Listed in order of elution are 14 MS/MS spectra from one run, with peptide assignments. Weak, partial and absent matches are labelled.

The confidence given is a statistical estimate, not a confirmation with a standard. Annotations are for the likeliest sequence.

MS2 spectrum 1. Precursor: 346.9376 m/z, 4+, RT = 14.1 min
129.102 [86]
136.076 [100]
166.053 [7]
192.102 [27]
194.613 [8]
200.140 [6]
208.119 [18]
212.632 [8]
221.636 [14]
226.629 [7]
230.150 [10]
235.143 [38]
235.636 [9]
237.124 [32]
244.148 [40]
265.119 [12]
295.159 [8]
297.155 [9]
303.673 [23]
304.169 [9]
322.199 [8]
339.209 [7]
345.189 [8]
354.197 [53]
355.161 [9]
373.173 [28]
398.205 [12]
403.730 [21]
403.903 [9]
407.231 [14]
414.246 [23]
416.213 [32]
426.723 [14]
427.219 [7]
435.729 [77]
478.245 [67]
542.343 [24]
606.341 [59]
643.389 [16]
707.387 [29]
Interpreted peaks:
y1 +M[Oxidation]	166.05
y2 +V	265.12
y4 +GR	478.25
y5 +K	606.34
y5^2	303.67
y6 +T	707.39
y6^2	354.20
y7^2 +Y	435.73
b2 +AK	200.14
b4 +DT	416.21
b11^3	407.23
y4-CH4SO	414.25
y5-CH4SO	542.34
y5-NH3^2	295.16
y6-CH4SO	643.39
y6-CH4SO^2	322.20
y6-H2O^2	345.19
y7-CH4SO^2	403.73
y7-H2O^2	426.72
y7-NH3^2	427.22
b3-H2O	297.16
b4-H2O	398.21
int(TK)	230.15
immonium Y	136.08
Candidate peptides:
  AKDTVYTKGRVM[Oxidation]	0.99
Formula: C59H101N17O19S
Calculated monoisotopic mass: 1383.7180 Da
Measured neutral mass: 1383.721 Da
Residues the ladder does not order: A1-K2, D3-T4, G9-R10

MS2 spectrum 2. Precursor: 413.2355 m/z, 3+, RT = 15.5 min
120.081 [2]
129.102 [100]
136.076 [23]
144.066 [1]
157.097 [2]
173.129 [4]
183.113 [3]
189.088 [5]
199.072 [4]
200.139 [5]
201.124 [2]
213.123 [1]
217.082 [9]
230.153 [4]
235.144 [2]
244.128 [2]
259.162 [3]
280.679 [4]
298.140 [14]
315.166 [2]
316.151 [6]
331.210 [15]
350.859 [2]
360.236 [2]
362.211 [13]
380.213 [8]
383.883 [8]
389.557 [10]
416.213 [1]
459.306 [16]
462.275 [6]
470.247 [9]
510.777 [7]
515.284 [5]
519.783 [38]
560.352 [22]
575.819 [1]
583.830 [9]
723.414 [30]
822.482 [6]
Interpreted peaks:
y3 +GRV	331.21
y4 +K	459.31
y4^2	230.15
y5 +T	560.35
y5^2	280.68
y6 +Y	723.41
y6^2	362.21
y7 +V	822.48
y9^2 +DT	519.78
y10^2 +K	583.83
y10^3	389.56
b2 +AK	200.14
b3 +D	315.17
b4 +T	416.21
b5 +V	515.28
y9-H2O^2	510.78
b2-NH3	183.11
b3-NH3	298.14
int(TV-CO)	173.13
int(DT-CO)	189.09
int(DT-H2O)	199.07
int(TV)	201.12
int(DT)	217.08
int(KD)	244.13
int(DTV)	316.15
immonium Y	136.08
Candidate peptides:
  AKDTVYTKGRV	0.99
Formula: C54H92N16O17
Calculated monoisotopic mass: 1236.6826 Da
Measured neutral mass: 1236.685 Da
Residues the ladder does not order: G9-V11

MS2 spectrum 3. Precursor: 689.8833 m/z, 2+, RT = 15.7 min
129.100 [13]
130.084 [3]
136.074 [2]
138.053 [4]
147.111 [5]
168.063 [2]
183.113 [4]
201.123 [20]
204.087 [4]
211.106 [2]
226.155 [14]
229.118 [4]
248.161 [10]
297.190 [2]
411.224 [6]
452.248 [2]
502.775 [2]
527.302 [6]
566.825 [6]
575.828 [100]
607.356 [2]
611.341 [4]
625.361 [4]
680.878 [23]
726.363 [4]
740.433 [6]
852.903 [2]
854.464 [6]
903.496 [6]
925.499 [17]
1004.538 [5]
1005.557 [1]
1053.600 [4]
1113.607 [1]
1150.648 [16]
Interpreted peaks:
y1 +K	147.11
y2 +T	248.16
y3 +Y	411.22
y5 +TV	611.34
y6 +D	726.36
y7 +K	854.46
y8 +A	925.50
y9 +K	1053.60
y9^2	527.30
y10 +P	1150.65
y10^2	575.83
y11^2 +V	625.36
b2 +EV	229.12
y1-NH3	130.08
y10-H2O^2	566.83
b2-H2O	211.11
a2	201.12
p-H2O^2	680.88
int(PK)	226.16
immonium Y	136.07
Candidate peptides:
  EVPKAKDTVYTK	0.99
Formula: C62H103N15O20
Calculated monoisotopic mass: 1377.7504 Da
Measured neutral mass: 1377.752 Da
Residues the ladder does not order: T8-V9

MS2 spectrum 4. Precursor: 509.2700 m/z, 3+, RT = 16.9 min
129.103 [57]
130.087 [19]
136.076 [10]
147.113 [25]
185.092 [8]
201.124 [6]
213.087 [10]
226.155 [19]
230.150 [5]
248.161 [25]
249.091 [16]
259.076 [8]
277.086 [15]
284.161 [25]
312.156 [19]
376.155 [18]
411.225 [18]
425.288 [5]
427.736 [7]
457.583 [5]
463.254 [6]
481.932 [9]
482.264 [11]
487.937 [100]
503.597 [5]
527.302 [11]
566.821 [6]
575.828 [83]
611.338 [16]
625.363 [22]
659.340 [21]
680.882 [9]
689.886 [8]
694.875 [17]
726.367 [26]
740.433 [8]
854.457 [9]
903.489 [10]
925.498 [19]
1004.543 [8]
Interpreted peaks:
y1 +K	147.11
y2 +T	248.16
y3 +Y	411.23
y5 +TV	611.34
y6 +D	726.37
y7 +K	854.46
y7^2	427.74
y8 +A	925.50
y8^2	463.25
y9^2 +K	527.30
y10^2 +P	575.83
y11^2 +V	625.36
y12^2 +E	689.89
b2 +M[Oxidation]E	277.09
b3 +V	376.16
y1-H2O	129.10
y1-NH3	130.09
y2-H2O	230.15
y10-H2O^2	566.82
y12-H2O^2	680.88
b2-CH4SO	213.09
b2-H2O	259.08
b3-CH4SO	312.16
a2	249.09
p-CH4SO^3	487.94
p-NH3^3	503.60
int(TV)	201.12
int(PK)	226.16
int(PKAK)	425.29
immonium Y	136.08
Candidate peptides:
  M[Oxidation]EVPKAKDTVYTK	0.99
Formula: C67H112N16O22S
Calculated monoisotopic mass: 1524.7858 Da
Measured neutral mass: 1524.788 Da
Residues the ladder does not order: T9-V10

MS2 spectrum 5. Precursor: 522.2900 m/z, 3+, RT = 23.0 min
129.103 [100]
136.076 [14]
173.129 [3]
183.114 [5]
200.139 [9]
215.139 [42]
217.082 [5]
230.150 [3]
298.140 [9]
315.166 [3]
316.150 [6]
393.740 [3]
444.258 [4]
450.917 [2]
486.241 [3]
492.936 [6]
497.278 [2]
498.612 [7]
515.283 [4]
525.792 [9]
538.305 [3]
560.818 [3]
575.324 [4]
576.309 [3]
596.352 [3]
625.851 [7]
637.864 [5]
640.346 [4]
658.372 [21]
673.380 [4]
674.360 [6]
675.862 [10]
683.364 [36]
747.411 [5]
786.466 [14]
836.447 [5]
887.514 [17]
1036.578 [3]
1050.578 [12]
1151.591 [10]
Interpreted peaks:
y2 +PV	215.14
y6	658.37
y7 +K	786.47
y7^2	393.74
y8 +T	887.51
y8^2	444.26
y9 +Y	1050.58
y9^2	525.79
y10^2 +V	575.32
y11^2 +T	625.85
y12^2 +D	683.36
y13^2 +K	747.41
y13^3	498.61
b2 +AK	200.14
b3 +D	315.17
b5 +TV	515.28
b12^2	675.86
y12-H2O^2	674.36
b2-NH3	183.11
b3-NH3	298.14
b5-H2O	497.28
int(DT)	217.08
int(TK)	230.15
int(DTV)	316.15
immonium Y	136.08
Candidate peptides:
  AKDTVYTKGRVMPV	0.99
Formula: C69H117N19O20S
Calculated monoisotopic mass: 1563.8443 Da
Measured neutral mass: 1563.848 Da
Residues the ladder does not order: G9-M12, P13-V14

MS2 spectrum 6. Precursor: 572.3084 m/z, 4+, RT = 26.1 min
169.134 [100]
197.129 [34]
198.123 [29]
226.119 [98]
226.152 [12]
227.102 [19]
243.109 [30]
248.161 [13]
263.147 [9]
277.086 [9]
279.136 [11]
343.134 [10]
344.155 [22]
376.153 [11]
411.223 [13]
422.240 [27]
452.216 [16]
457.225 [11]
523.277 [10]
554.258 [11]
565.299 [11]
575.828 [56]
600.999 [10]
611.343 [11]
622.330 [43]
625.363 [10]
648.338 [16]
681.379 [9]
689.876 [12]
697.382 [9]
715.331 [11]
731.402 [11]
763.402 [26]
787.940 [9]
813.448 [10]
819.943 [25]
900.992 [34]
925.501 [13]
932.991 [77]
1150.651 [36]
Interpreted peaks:
y2 +TK	248.16
y3 +Y	411.22
y5 +TV	611.34
y8 +AKD	925.50
y10 +PK	1150.65
y10^2	575.83
y11^2 +V	625.36
y13^2 +M[Oxidation]E	763.40
y14^2 +I	819.94
y16^2 +PE	932.99
y16^3	622.33
y18^4 +PQ	523.28
b2 +PV	197.13
b4 +PQ	422.24
b6 +PE	648.34
y13-CH4SO^2	731.40
y14-CH4SO^2	787.94
y16-CH4SO^2	900.99
a2	169.13
int(PQ-CO)	198.12
int(PQ)	226.12
int(PE)	227.10
int(M[Oxidation]E)	277.09
int(M[Oxidation]EV)	376.15
int(PQPE)	452.22
int(PQPEI)	565.30
int(PEIM[Oxidation]EV)	715.33
Candidate peptides:
  PVPQPEIM[Oxidation]EVPKAKDTVYTK	0.99
Formula: C103H168N24O32S
Calculated monoisotopic mass: 2285.1977 Da
Measured neutral mass: 2285.204 Da
Residues the ladder does not order: P1-V2, P3-Q4, P5-E6, M8-E9, P11-K12, A13-D15, T16-V17, T19-K20

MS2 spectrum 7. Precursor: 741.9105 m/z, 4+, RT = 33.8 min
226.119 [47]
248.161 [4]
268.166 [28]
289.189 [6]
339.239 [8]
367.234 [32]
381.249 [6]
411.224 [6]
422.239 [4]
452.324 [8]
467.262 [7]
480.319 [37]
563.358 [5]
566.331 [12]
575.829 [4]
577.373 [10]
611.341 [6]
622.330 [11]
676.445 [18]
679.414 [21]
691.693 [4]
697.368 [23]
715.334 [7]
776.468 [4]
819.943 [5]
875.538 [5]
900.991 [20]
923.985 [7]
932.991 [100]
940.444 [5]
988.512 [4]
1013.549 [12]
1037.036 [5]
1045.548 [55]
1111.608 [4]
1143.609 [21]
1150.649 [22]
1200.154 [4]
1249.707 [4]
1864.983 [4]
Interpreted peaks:
y2 +TK	248.16
y3 +Y	411.22
y5 +TV	611.34
y10	1150.65
y10^2	575.83
y11 +V	1249.71
y14^2 +IM[Oxidation]E	819.94
y16 +PE	1864.98
y16^2	932.99
y16^3	622.33
y18^2 +PQ	1045.55
y18^3	697.37
y20^2 +PV	1143.61
y21^2 +L	1200.15
b5	467.26
b6 +V	566.33
b7 +L	679.41
b8 +P	776.47
b9 +V	875.54
y16-CH4SO^2	900.99
y16-H2O^2	923.99
y17-NH3^2	988.51
y18-CH4SO^2	1013.55
y18-NH3^2	1037.04
b21-NH3^2	1111.61
int(QP)	226.12
int(PAV)	268.17
int(PAVV)	367.23
int(PVPQ)	422.24
int(PAVVL)	480.32
int(PAVVLP)	577.37
int(PEIM[Oxidation]EV)	715.33
Candidate peptides:
  AQPAVVLPVPQPEIM[Oxidation]EVPKAKDTVYTK	0.90
Formula: C135H222N32O40S
Calculated monoisotopic mass: 2963.6042 Da
Measured neutral mass: 2963.613 Da
Residues the ladder does not order: A1-V5, P10-Q11, P12-E13, I14-E16, P18-D22, T23-V24, T26-K27

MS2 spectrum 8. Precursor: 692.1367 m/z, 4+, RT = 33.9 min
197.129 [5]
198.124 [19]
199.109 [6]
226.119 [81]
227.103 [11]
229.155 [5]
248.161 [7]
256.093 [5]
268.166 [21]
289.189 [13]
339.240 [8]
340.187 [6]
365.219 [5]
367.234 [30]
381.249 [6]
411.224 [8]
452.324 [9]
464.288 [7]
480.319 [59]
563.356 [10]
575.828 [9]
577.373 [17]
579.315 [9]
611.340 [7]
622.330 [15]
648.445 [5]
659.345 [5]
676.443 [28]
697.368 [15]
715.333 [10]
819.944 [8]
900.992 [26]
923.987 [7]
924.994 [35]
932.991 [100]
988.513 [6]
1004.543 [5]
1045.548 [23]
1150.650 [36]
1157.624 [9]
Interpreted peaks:
y2 +TK	248.16
y3 +Y	411.22
y5 +TV	611.34
y10	1150.65
y10^2	575.83
y14^2	819.94
y16^2 +PE	932.99
y16^3	622.33
y18^2 +PQ	1045.55
y18^3	697.37
b3 +PAV	268.17
b4 +V	367.23
b5 +L	480.32
b6 +P	577.37
b7 +V	676.44
y16-CH4SO^2	900.99
y16-H2O^2	923.99
y17-NH3^2	988.51
a4	339.24
a5	452.32
a7	648.45
int(PV)	197.13
int(PQ-CO)	198.12
int(PE-CO)	199.11
int(PQ)	226.12
int(PE)	227.10
int(PEI)	340.19
int(PEIM[Oxidation]EV)	715.33
Candidate peptides:
  PAVVLPVPQPEIM[Oxidation]EVPKAKDTVYTK	0.90
Formula: C127H209N29O37S
Calculated monoisotopic mass: 2764.5085 Da
Measured neutral mass: 2764.518 Da
Residues the ladder does not order: P1-V3, P8-Q9, P10-E11, I12-V15, P16-D20, T21-V22, T24-K25

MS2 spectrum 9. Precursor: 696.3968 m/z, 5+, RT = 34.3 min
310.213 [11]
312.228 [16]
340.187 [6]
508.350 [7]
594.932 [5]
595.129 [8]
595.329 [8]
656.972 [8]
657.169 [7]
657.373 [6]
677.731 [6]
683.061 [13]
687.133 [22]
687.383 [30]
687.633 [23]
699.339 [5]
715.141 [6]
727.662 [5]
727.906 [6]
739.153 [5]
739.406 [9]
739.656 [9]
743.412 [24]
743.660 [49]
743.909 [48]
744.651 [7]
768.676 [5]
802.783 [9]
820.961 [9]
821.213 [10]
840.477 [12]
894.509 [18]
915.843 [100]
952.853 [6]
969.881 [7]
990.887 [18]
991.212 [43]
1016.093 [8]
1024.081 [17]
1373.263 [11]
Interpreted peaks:
y18^2	1024.08
y18^3	683.06
y21^3 +MEV	802.78
y22^3 +I	840.48
y24^2 +PE	1373.26
y24^3	915.84
y26^3 +PQ	990.89
b3 +VVL	312.23
b5 +PV	508.35
int(VLP)	310.21
int(PEI)	340.19
int(PEIMEV)	699.34
Candidate peptides:
  VVLPVPQPEIMEVPKAKDTVYTKGRVM[Oxidation]PVLK	0.35
  VVLPVPQPEIM[Oxidation]EVPKAKDTVYTKGRVMPVLK	0.25
  anything else	0.40
Same sequence; the site is what is uncertain.
Measured neutral mass: 3476.948 Da

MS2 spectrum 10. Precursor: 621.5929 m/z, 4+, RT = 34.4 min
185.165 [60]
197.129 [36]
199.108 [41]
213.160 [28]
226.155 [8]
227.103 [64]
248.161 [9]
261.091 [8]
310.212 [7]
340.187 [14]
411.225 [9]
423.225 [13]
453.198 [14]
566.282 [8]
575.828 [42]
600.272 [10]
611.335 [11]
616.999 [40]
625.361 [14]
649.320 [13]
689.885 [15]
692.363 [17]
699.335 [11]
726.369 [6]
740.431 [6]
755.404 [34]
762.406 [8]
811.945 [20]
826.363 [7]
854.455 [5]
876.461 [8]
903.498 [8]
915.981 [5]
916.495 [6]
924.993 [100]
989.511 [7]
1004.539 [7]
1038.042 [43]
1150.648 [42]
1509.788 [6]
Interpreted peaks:
y2 +TK	248.16
y3 +Y	411.23
y5 +TV	611.34
y6 +D	726.37
y7 +K	854.46
y10 +PKA	1150.65
y10^2	575.83
y11^2 +V	625.36
y12^2 +E	689.89
y13 +M	1509.79
y13^2	755.40
y14^2 +I	811.95
y15^2 +E	876.46
y16^2 +P	924.99
y16^3	617.00
y17^2 +Q[Deamidated]	989.51
y18^2 +P	1038.04
y18^3	692.36
b2 +VL	213.16
b3 +P	310.21
y16-H2O^2	915.98
a2	185.17
int(PV)	197.13
int(PQ[Deamidated]-CO)	199.11
int(PK)	226.16
int(PQ[Deamidated])	227.10
int(ME)	261.09
int(PEI)	340.19
int(PVPQ[Deamidated])	423.23
int(PQ[Deamidated]PE)	453.20
int(PQ[Deamidated]PEI)	566.28
int(PEIME)	600.27
int(PVPQ[Deamidated]PE)	649.32
int(PEIMEV)	699.34
Candidate peptides:
  VLPVPQ[Deamidated]PEIMEVPKAKDTVYTK	0.99
Formula: C114H187N25O34S
Calculated monoisotopic mass: 2482.3393 Da
Measured neutral mass: 2482.342 Da
Residues the ladder does not order: V1-L2, P13-A15, T18-V19, T21-K22

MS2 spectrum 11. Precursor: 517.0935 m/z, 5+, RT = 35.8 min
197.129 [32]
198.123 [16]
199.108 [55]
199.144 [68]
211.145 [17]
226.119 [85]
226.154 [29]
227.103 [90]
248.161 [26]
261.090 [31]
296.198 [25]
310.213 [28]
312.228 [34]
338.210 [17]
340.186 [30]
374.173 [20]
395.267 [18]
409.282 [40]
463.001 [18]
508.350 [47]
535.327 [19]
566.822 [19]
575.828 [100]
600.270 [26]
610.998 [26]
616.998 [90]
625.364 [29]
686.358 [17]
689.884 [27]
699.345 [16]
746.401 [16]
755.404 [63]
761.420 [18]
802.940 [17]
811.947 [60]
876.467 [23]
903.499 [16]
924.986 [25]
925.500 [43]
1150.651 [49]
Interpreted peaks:
y2 +TK	248.16
y8	925.50
y10 +PK	1150.65
y10^2	575.83
y11^2 +V	625.36
y12^2 +E	689.88
y13^2 +M	755.40
y14^2 +I	811.95
y15^2 +E	876.47
y16^2 +P	924.99
y16^3	617.00
b2 +VV	199.14
b3 +L	312.23
b4 +P	409.28
b5 +V	508.35
y10-H2O^2	566.82
y13-H2O^2	746.40
y14-H2O^2	802.94
int(PV)	197.13
int(PQ-CO)	198.12
int(PE-CO)	199.11
int(LP)	211.15
int(PQ)	226.12
int(PK)	226.15
int(PE)	227.10
int(ME)	261.09
int(VLP)	310.21
int(PEI)	340.19
int(EIM)	374.17
int(PEIME)	600.27
Candidate peptides:
  VVLPVPQPEIMEVPKAKDTVYTK	0.99
Formula: C119H197N27O34S
Calculated monoisotopic mass: 2580.4237 Da
Measured neutral mass: 2580.431 Da
Residues the ladder does not order: P6-Q7, P14-K15, A16-Y21, T22-K23

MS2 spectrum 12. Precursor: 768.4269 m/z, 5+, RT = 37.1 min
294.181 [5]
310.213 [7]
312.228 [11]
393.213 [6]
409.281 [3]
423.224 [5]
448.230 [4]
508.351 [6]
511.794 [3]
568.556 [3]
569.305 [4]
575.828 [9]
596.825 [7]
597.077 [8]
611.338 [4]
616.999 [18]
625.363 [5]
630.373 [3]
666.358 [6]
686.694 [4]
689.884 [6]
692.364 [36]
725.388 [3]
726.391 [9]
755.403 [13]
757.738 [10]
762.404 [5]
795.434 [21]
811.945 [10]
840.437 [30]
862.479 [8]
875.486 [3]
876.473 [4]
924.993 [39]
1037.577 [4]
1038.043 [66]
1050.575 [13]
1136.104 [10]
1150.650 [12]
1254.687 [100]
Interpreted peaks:
y5	611.34
y10	1150.65
y10^2	575.83
y11^2 +V	625.36
y12^2 +E	689.88
y13^2 +M	755.40
y14^2 +I	811.95
y15^2 +E	876.47
y16^2 +P	924.99
y16^3	617.00
y18^2 +PQ[Deamidated]	1038.04
y18^3	692.36
y19^3 +V	725.39
y20^2 +P	1136.10
y20^3	757.74
y21^3 +L	795.43
y3-H2O	393.21
int(PVP)	294.18
int(VLP)	310.21
int(VVL)	312.23
int(VVLP)	409.28
int(PVPQ[Deamidated])	423.22
Candidate peptides:
  LPQNILPLAQPAVVLPVPQ[Deamidated]PEIMEVPKAKDTVYTK	0.90
Formula: C178H293N41O50S
Calculated monoisotopic mass: 3837.1366 Da
Measured neutral mass: 3837.098 Da
Residues the ladder does not order: L1-V14, P18-Q19, P26-D30, T31-K35

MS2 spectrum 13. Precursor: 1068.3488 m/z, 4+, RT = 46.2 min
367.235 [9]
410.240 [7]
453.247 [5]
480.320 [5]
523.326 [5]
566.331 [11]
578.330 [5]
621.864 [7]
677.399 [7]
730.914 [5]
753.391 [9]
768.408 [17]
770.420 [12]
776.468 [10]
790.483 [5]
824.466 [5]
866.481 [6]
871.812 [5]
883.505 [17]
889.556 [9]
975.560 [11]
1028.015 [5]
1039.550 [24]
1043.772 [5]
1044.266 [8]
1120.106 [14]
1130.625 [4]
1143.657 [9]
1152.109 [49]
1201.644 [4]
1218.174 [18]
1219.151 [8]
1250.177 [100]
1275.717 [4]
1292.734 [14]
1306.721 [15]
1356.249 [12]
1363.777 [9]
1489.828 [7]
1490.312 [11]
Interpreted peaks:
y7	824.47
y12	1363.78
y18^2	1039.55
y20^2 +PQ	1152.11
y20^3	768.41
y21^2 +V	1201.64
y22^2 +P	1250.18
y23^2 +L	1306.72
y24^2 +V	1356.25
y27^2 +PAV	1489.83
b7	770.42
b8 +L	883.51
b12	1292.73
y20-CH4SO^2	1120.11
y22-CH4SO^2	1218.17
b7-NH3	753.39
b8-NH3	866.48
b12-NH3	1275.72
int(PAVV)	367.24
int(PLAQ)	410.24
int(LPQN)	453.25
int(PAVVL)	480.32
int(PQNIL)	566.33
int(PLAQPA)	578.33
Candidate peptides:
  GFLPQNILPLAQPAVVLPVPQPEIM[Oxidation]EVPKAKDTVYTKGR	0.90
Formula: C197H321N49O54S
Calculated monoisotopic mass: 4269.3599 Da
Measured neutral mass: 4269.366 Da
Residues the ladder does not order: G1-I7, P9-Q12, P13-V15, P20-Q21, P22-V27, P28-D32, T33-R39

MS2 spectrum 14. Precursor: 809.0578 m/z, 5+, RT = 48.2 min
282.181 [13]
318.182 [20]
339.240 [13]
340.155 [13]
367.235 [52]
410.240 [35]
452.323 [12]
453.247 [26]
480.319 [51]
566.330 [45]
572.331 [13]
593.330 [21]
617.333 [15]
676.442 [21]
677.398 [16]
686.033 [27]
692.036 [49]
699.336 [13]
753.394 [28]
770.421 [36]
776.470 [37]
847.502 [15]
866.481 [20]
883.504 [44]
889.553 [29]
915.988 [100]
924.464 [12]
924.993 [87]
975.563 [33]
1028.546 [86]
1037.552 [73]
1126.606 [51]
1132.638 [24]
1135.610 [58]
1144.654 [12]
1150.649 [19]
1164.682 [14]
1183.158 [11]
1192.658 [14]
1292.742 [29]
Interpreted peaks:
y10	1150.65
y16^2	924.99
y18^2 +PQ	1037.55
y18^3	692.04
y20^2 +PV	1135.61
b3 +GFL	318.18
b7	770.42
b8 +L	883.50
b11 +PLA	1164.68
b12 +Q	1292.74
y5-H2O	593.33
y10-H2O	1132.64
y16-H2O^2	915.99
y18-H2O^2	1028.55
y20-H2O^2	1126.61
y21-H2O^2	1183.16
b7-NH3	753.39
b8-NH3	866.48
int(PLA)	282.18
int(PAVV)	367.24
int(PLAQ)	410.24
int(LPQN)	453.25
int(PAVVL)	480.32
int(PQNIL)	566.33
int(PEIMEV)	699.34
Candidate peptides:
  GFLPQNILPLAQPAVVLPVPQPEIMEVPKAKDTVYTK	0.90
Formula: C189H306N44O51S
Calculated monoisotopic mass: 4040.2424 Da
Measured neutral mass: 4040.253 Da
Residues the ladder does not order: G1-L3, P4-I7, P9-A11, P13-L17, P18-V19, P20-Q21, P22-V27, P28-K37

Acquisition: The sample derives from Homo sapiens. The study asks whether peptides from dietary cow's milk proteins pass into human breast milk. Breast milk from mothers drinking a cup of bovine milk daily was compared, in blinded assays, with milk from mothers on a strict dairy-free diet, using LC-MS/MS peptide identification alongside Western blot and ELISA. Breast milk peptide extracts analysed by HPLC-high resolution MS/MS on a Q Exactive instrument; peptides matched to bovine milk proteins. Recorded for this sample: material: breast milk. Note that fragmentation was by HCD.